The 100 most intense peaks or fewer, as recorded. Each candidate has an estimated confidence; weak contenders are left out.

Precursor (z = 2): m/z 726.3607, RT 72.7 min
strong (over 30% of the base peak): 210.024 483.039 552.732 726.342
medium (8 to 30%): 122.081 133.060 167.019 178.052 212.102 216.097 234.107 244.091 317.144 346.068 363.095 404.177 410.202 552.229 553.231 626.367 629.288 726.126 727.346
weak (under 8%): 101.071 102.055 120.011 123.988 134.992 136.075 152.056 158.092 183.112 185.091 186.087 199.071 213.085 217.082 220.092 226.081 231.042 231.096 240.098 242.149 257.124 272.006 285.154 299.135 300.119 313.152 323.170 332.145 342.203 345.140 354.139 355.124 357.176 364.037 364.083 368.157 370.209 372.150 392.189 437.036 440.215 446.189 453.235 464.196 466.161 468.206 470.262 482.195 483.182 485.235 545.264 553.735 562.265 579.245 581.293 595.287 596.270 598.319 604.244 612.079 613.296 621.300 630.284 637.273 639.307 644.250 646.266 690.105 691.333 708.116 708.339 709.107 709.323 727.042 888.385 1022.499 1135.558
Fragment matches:
- y2 +NS, 220.092
- y3 +P, 317.144
- y4 +S, 404.177
- y6 +PQ, 629.288
- b2 +LQ, 242.149
- b3 +Q, 370.209
- b5 +QD, 613.296
- b10, 1135.558
- y3-H2O, 299.135
- y3-NH3, 300.119
- y7-H2O, 708.339
- y7-NH3, 709.323
- b5-H2O, 595.287
- b5-NH3, 596.270
- imm Q, 101.071
First choice: LQQQDLPPQSPNS - 98%
From protein: H(+)/Cl(-) exchange transporter ClcA (clcA, Q9KM62) | Location: 456-468 | Measured neutral mass: 1450.707 Da | Residues whose order the peaks leave open: L1-Q2, Q4-D5, L6-P7, P8-Q9, N12-S13

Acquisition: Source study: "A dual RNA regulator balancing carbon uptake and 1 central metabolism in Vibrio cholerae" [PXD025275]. This one is from Vibrio cholerae O1 biovar El Tor str. N16961. Sample details: material: cell lysate immunoprecipitate; genotype: wild type with empty vector control; treatment: anti-FLAG pull-down; medium: LB; time: mid-log phase. Protein cleavage by trypsin. MS2 spectra: HCD, acquired on Q Exactive Plus.